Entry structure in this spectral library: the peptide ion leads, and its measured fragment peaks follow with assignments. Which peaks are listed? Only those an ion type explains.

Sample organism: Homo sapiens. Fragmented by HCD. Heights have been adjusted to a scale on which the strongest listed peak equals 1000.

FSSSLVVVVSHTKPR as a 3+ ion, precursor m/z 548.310
110.0719[40](imm. H) 120.0811[1000](imm. F) 171.1494[101](internal VV-CO) 173.1290[39](internal SL-CO) 175.1193[41](y1+) 185.1644[26](internal LV-CO)
199.1441[127](internal VV) 201.1227[48](internal SL) 207.1131[406](a2+) 213.1597[28](internal LV) 217.0978[108](b2-H2O+) 225.0975[25](internal SH)
235.1078[137](b2+) 270.1438[185](internal SSL-H2O) 272.1717[141](y2+) 282.1806[102](internal SLV-H2O) 288.1569[37](internal SSL) 298.2116[35](internal VVV)
300.1927[43](internal SLV) 319.6896[41](y5++) 363.2058[87](y6++) 387.2212[42](internal SSLV) 400.2668[87](y3+) 412.7395[99](y7++)
462.2747[122](y8++) 501.3117[177](y4+) 511.8092[153](y9++) 561.3454[183](y10++) 638.3715[148](y5+) 661.3979[46](y12++)
704.9215[149](y13++) 725.4119[400](y6+) 739.4204[29](y14-H2O++) 748.4247[34](y14++) 824.4727[307](y7+) 923.5400[397](y8+)
1022.6073[303](y9+)
ID confidence: highly likely

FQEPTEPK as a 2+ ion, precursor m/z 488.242
120.0806[1000](imm. F) 129.1019[173](y1-H2O+) 130.0866[18](y1-NH3+) 147.1124[67](y1+) 213.0859[18](internal TE-H2O) 226.1540[152](y2-H2O+)
231.0959[37](internal TE) 244.1649[590](y2+) 259.1068[226](b2-NH3+) 276.1331[352](b2+) 286.1570[30](y5++) 310.1380[88](internal EPT-H2O)
328.1495[83](internal EPT) 355.1989[125](y3-H2O+) 388.1490[24](b3-NH3+) 405.1776[30](b3+) 405.7019[24](y7-H2O++) 457.1902[24](internal EPTE)
474.2588[40](y4+) 553.2983[26](y5-H2O+) 571.3067[429](y5+) 682.3397[227](y6-H2O+) 700.3476[149](y6+) 828.4079[30](y7+)
ID confidence: almost certain

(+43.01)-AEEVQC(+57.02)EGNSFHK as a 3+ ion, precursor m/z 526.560
110.0715[339](imm. H) 115.0505[320](b1+) 120.0808[206](imm. F) 129.1023[1000](y1-H2O+) 130.0864[197](y1-NH3+) 133.0430[69](imm. C(cam))
147.1128[305](y1+) 244.0928[93](b2+) 266.1609[157](y2-H2O+) 284.1711[201](y2+) 489.7058[67](y8++) 544.7310[183](y9-H2O++)
545.2241[216](y9-NH3++) 632.3202[75](y5+) 689.3344[264](y6+) 800.3669[74](y7-H2O+) 818.3796[162](y7+) 978.4058[287](y8+)
1089.4449[120](y9-NH3+)
ID confidence: almost certain